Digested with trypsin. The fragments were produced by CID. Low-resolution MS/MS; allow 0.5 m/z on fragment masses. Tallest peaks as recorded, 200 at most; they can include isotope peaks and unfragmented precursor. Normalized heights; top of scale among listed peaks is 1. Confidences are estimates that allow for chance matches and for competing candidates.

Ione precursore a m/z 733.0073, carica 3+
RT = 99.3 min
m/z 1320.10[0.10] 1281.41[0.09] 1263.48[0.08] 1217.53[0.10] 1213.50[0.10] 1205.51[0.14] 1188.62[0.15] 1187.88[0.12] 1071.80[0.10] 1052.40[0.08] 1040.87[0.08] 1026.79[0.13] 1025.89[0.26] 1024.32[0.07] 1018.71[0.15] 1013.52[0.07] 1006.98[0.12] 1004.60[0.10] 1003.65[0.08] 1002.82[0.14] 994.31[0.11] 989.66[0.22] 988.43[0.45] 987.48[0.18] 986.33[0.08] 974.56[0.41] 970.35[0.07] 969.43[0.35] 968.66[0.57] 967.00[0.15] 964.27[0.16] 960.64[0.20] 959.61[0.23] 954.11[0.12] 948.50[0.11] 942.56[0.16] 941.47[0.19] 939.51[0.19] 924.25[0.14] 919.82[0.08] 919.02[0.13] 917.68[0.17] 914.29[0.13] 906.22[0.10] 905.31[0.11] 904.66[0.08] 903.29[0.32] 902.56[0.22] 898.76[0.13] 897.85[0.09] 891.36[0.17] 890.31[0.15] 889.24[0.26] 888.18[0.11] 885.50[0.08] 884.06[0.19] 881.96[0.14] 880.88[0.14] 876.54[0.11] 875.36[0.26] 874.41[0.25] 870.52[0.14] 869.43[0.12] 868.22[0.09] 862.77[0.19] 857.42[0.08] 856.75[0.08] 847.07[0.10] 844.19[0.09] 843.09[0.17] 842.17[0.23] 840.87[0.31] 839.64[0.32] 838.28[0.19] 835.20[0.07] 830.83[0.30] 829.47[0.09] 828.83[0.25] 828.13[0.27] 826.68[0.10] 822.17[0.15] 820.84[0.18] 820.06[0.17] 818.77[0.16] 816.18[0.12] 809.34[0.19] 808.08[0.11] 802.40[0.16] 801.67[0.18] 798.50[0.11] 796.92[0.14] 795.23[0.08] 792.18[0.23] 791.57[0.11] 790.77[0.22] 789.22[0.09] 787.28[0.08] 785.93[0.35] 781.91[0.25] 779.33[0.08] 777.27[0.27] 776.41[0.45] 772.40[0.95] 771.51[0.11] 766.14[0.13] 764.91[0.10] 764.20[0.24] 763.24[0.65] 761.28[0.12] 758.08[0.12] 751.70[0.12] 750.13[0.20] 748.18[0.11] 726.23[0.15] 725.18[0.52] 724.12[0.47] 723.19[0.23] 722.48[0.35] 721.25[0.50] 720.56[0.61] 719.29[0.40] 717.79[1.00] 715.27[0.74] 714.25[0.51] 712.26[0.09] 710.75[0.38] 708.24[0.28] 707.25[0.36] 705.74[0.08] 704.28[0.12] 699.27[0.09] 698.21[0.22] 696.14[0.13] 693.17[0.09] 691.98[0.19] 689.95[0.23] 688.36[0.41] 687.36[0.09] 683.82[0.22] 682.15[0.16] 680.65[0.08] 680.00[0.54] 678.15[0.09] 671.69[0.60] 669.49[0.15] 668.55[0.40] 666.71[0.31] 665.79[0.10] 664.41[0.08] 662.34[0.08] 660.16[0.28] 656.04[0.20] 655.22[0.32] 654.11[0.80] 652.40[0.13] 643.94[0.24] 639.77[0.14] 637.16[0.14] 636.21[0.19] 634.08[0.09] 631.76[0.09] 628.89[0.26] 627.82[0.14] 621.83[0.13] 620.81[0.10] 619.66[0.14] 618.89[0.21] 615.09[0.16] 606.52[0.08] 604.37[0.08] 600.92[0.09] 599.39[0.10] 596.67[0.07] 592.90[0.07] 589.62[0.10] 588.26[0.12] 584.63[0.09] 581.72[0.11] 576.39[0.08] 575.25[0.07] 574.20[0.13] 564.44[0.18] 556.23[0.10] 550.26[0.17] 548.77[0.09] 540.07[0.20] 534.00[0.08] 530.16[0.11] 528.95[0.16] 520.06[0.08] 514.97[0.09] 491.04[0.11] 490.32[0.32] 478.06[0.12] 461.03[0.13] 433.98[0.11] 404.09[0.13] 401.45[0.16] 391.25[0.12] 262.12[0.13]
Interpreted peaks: 262.12 = y2 +DK; 654.11 = y5 +NFM; 725.18 = y6 +A; 838.28 = y7 +L; 941.47 = y8 +C; 627.82 = y11²⁺ +IAE; 884.06 = y15²⁺; 714.25 = y19³⁺; 528.95 = b10²⁺; 564.44 = b11²⁺ +A; 628.89 = b12²⁺ +E; 772.40 = b15²⁺ +CLA; 829.47 = b16²⁺ +N; 903.29 = b17²⁺ +F; 968.66 = b18²⁺ +M; 655.22 = y5+i; 726.23 = y6+i
Top hit: GSGTQLFDHIAECLANFMDK, firm, 99%
Chemical formula: C95H145N25O31S2
Intensity explained: 15%
Backbone bonds with an ion: 12 of 19
Observed mass: 2196.000 Da